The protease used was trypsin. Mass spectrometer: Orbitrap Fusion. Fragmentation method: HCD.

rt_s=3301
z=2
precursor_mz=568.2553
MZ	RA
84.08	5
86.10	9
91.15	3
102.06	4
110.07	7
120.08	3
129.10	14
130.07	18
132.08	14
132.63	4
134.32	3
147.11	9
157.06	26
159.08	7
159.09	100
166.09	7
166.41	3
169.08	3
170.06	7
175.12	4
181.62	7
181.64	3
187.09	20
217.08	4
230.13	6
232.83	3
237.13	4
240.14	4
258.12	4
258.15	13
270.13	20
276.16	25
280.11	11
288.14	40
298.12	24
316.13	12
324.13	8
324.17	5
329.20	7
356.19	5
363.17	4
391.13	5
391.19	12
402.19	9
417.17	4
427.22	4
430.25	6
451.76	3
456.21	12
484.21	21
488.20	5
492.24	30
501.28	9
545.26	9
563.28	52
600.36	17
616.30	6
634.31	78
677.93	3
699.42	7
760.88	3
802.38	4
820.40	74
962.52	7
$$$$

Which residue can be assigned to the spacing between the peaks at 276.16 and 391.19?
Peak-to-peak difference 115.03; matches aspartate (D), residue mass 115.03.

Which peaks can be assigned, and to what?
147.11 y1 +K, 276.16 y2 +E, 391.19 y3 +D, 492.24 y4 +T, 563.28 y5 +A, 634.31 y6 +A, 820.40 y7 +W, 316.13 b2 +EW, 129.10 y1-H2O, 258.15 y2-H2O, 545.26 y5-H2O, 616.30 y6-H2O, 802.38 y7-H2O, 402.19 y7-NH3++, 298.12 b2-H2O, 484.21 b3-H2O, 102.06 a1, 288.14 a2, 217.08 int. TD, 84.08 K-NH3 immonium, 159.09 W immonium

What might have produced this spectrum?
#1 EWWAATDEK - high, 99%

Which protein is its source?
T25K16.16 (Q9MAL8), residues 60 to 68; the same sequence is also encoded elsewhere (other genes: 3).